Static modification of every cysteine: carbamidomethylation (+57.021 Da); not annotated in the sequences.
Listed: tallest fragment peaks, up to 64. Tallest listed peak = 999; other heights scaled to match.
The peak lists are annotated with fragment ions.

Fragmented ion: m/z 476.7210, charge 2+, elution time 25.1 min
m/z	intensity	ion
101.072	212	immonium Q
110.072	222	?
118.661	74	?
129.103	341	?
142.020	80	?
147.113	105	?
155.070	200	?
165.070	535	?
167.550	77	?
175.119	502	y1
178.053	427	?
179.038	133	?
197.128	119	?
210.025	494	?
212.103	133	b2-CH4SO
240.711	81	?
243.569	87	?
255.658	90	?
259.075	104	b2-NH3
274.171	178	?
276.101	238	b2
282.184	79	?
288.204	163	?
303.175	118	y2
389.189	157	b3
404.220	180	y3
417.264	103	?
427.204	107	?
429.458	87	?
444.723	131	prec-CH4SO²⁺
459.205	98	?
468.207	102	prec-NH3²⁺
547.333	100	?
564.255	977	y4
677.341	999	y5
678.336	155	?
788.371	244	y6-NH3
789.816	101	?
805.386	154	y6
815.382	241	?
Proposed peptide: M(ox)QICTQR 99%
Modifications: oxidation on M1; Elemental formula: C36H65N13O13S2; Mass error: +0.9 ppm; Cleavages seen: 6 of 6; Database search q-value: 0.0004; Observed mass: 951.427 Da; Order not shown by the fragments: none

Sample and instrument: Digest: trypsin. Fragment spectra were generated by HCD and measured on Q Exactive.